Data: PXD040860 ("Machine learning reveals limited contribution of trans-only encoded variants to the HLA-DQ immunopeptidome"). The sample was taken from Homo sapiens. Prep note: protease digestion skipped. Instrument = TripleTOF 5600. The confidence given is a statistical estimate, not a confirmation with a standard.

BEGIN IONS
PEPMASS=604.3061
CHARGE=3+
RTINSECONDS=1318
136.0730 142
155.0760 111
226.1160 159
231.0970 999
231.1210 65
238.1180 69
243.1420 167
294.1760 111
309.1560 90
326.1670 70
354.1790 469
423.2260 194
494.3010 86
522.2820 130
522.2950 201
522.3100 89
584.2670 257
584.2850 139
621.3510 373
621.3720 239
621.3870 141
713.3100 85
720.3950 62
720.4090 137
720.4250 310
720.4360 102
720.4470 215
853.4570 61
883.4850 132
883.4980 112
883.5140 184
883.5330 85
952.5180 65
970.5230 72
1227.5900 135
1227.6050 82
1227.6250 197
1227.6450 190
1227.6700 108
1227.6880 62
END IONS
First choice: VPPVEVVYSQEPGAQPD
Estimated confidence: very strong
Mods: none
Elemental formula: C81H123N19O28
Theoretical neutral mass: 1809.8785 Da
Precursor mass error: +9.9 ppm
Bonds covered: 9 of 16
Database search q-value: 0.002
Protein: Proline-rich transmembrane protein 3 (PRRT3, Q5FWE3)
Location: 255-271
Organism: Homo sapiens
Measured neutral mass: 1809.896 Da
Order not fixed by the main ion series: V1-P3, V4-E5, P12-Q15, P16-D17
Annotation: 231.10 y2; 584.27 y6; 713.31 y7; 294.18 b3; 522.30 b5; 621.35 b6; 720.43 b7; 883.50 b8; 970.52 b9; 1227.63 b11; 952.52 b9-H2O; 354.18 internal PGAQ; 423.23 internal PPVE; 136.07 imm Y